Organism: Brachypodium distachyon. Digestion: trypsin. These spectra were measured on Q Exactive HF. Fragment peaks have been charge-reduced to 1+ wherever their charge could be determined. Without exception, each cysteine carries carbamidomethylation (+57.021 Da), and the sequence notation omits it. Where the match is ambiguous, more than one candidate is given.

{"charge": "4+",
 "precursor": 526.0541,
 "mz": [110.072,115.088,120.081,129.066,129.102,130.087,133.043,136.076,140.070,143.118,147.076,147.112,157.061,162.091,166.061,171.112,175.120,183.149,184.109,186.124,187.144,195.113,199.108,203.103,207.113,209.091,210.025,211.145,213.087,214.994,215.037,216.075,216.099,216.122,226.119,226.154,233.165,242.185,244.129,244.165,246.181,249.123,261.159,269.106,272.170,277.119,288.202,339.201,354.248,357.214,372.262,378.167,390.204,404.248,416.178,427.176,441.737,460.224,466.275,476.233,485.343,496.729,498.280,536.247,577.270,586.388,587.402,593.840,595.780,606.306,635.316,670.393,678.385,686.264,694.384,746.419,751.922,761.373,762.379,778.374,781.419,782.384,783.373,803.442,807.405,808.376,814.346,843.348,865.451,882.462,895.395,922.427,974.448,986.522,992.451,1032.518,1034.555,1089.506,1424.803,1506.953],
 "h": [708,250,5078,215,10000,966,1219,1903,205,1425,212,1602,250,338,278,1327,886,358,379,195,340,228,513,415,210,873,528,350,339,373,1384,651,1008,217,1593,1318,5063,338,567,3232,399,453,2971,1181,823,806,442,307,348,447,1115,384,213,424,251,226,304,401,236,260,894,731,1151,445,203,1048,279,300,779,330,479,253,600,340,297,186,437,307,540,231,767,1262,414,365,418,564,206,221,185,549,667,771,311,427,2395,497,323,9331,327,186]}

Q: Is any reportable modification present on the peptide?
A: Negative.

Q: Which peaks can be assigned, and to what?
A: y1 (147.112) | y2 (244.165) | y3 (372.262) | y4 (485.343) | y5 (586.388) | y6 (746.419) | y7 (803.442) | y12^2 (670.393) | y13^2 (751.922) | b2 (244.129) | b3 (357.214) | b12^2 (678.385) | y1-H2O (129.102) | y1-NH3 (130.087) | y2-H2O (226.154) | y3-H2O (354.248) | b2-H2O (226.119) | b3-H2O (339.201) | immonium C(cam) (133.043) | immonium Y (136.076)

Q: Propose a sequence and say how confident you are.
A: DKLNKYGRPLLGCTIKPK
Conf.: 99%

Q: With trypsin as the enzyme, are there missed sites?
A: The enzyme failed to cut after K2 and K5, giving a count of 2.

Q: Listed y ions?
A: y1, y2, y3, y4, y5, y6, y7, y12 and y13.

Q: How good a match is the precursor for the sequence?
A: With a calculated m/z of 526.0542, the error comes to -0.2 ppm.

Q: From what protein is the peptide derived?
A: Ribulose bisphosphate carboxylase large chain (rbcL, B3TN59), residues 160 to 177 (other genes whose proteins hold it: 3).